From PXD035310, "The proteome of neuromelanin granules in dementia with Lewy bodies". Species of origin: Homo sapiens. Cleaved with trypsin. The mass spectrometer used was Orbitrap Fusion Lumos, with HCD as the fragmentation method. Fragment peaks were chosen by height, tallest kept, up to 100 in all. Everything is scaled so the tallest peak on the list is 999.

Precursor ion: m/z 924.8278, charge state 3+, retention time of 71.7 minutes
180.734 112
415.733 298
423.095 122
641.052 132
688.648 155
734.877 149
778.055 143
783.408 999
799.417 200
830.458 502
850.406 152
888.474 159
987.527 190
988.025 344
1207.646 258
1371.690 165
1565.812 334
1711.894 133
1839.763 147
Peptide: LLEGSLGEPTPLPPPTSQQPPVGAPHR [0.60]
Measured neutral mass: 2771.462 Da
Ions assigned:
ion	m/z
y8²⁺	415.733
y14²⁺	734.877
y15²⁺	783.408
b8	799.417
y8	830.458
y17²⁺	888.474
y19²⁺	987.527
y19²⁺ M+1	988.025
b12	1207.646
y13	1371.690
y15	1565.812